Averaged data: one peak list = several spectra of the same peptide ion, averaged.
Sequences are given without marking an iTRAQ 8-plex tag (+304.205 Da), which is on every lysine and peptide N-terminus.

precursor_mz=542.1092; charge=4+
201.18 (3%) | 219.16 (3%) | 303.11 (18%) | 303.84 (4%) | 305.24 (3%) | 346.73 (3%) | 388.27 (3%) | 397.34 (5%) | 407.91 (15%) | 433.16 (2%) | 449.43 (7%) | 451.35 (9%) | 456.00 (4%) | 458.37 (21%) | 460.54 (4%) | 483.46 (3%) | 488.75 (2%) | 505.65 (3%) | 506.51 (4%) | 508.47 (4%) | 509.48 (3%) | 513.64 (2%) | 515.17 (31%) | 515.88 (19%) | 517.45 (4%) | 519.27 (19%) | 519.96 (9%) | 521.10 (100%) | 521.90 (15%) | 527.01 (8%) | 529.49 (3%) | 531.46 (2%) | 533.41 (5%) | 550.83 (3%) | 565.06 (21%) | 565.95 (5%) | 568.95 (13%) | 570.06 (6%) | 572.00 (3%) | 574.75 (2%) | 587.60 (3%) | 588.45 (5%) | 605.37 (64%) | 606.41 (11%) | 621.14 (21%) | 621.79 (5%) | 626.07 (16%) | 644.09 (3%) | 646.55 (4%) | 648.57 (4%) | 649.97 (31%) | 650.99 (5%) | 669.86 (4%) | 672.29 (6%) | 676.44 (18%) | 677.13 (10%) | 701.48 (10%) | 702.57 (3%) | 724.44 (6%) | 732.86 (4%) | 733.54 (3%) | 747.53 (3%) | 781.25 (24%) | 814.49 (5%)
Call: LVALITNVKPGK [very high]
PTMs: only the fixed ones; Molecular formula: C79[13C]21H177N24[15N]3O24; Matched intensity: 46%; Order not fixed by the main ion series: L1-V2, A3-L4
Peak annotations: y3^2 at 303.11; b5^2 at 407.91; y1 at 451.35; b6^2 at 458.37; y2 at 508.47; b7^2 at 515.17; b2 at 517.45; y4^2 at 519.27; b8^2 at 565.06; y5^2 at 568.95; y3 at 605.37; y3+i at 606.41; y6^2 at 626.07; y7^2 at 676.44; b4 at 701.48; b4+i at 702.57; b9^2 at 781.25; b5 at 814.49

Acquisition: The sample originates from Arabidopsis thaliana. Ions fragmented via CID. Expect fragment mass errors of up to 0.5 m/z.